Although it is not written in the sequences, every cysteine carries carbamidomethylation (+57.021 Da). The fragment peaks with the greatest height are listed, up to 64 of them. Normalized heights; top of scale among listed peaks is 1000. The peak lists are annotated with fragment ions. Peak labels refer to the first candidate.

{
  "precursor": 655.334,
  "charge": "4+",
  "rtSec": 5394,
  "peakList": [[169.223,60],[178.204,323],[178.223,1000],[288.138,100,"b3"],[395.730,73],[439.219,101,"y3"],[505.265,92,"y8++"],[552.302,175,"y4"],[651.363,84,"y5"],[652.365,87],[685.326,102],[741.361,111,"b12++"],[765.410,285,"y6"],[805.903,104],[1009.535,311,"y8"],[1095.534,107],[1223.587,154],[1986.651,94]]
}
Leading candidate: MGVVECAK(gg)HELLQPFNVLYEK (high, 90%)
Modifications: a diglycine remnant of ubiquitin on K8
Formula: C117H184N30O34S2
Intensity explained: 37%
Backbone bonds with an ion: 7 of 20
Protein match: Proliferation-associated protein 2G4 (PA2G4, Q9UQ80)
Species: Homo sapiens
Residues whose order the peaks leave open: M1-V3, V4-L12, P14-F15, Y19-K21

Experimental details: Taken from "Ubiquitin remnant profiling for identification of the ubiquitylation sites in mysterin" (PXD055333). The biological source of the sample is Homo sapiens. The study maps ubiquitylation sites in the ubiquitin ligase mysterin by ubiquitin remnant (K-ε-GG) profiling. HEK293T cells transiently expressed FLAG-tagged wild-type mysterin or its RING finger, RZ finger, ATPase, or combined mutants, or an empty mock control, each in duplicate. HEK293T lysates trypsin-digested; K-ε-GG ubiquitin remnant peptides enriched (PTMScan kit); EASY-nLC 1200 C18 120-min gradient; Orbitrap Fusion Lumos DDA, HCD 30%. The protease here was trypsin. Spectra were acquired by HCD fragmentation; the instrument was Orbitrap Fusion Lumos.